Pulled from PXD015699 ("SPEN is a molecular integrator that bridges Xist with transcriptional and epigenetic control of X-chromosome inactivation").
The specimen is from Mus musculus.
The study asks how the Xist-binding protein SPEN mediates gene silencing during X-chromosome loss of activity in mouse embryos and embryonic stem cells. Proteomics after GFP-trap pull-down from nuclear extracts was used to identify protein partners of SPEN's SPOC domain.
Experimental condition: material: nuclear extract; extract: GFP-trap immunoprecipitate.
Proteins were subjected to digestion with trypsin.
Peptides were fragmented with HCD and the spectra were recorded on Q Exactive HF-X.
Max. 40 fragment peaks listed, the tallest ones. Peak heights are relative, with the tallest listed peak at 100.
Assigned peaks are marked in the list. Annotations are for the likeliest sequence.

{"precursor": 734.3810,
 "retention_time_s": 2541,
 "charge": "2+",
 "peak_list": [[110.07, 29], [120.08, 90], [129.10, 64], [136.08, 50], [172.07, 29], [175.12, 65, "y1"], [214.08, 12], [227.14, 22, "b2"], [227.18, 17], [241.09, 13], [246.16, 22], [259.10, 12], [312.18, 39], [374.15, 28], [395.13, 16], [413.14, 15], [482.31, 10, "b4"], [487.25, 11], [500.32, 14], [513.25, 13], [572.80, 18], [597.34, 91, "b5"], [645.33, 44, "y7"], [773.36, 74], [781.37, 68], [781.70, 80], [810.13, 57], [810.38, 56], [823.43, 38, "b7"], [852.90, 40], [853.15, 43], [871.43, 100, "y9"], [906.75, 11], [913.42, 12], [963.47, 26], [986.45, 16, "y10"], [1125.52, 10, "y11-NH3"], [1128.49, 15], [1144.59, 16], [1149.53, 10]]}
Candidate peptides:
* [Acetyl]-ALVRDPEPAAGSSR (90%)
PTMs: acetylation on the N-terminus | Monoisotopic mass: 1466.7478 Da | Precursor mass error: -0.2 ppm | Intensity explained: 28% | Backbone bonds with an ion: 5 of 13 | Protein match: Rab11 family-interacting protein 5 (Rab11fip5, Q8R361) | Protein positions: 2-15 | Taxon: Mus musculus | Neutral mass: 1466.747 Da | Order taken from the database: A1-L2, V3-R4, P6-E7, P8-S13